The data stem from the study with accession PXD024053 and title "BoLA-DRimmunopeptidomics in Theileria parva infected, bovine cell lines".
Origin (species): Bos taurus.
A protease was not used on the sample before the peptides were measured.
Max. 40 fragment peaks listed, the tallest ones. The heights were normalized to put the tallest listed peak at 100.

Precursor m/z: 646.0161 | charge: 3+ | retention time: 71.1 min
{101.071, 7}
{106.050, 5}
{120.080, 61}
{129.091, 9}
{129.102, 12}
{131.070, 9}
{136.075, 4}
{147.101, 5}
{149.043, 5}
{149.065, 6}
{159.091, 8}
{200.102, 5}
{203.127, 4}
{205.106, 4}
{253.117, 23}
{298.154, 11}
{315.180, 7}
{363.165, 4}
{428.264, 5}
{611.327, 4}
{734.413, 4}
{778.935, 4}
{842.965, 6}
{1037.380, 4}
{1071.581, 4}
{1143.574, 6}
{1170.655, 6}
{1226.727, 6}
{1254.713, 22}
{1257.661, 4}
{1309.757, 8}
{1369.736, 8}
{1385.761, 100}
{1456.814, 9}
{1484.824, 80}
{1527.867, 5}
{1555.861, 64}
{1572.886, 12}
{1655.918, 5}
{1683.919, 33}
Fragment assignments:
106.050	y1
253.117	y2
315.180	b2
428.264	b3
1254.713	b10
1385.761	b11
1484.824	b12
1555.861	b13
1683.919	b14
363.165	y3-H2O
298.154	b2-NH3
1226.727	a10
1527.867	a13
1655.918	a14
200.102	int AQ
101.071	immonium Q
120.080	immonium F
159.091	immonium W
First choice: WKLLTIDRDLMVAQFS (98%)
Modified residues: none; Molecular formula: C89H142N22O24S; Calculated mass: 1935.0288 Da; Cleavages seen: 8 of 15; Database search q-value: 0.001; Stretches of unproven order: W1-K2, L4-L10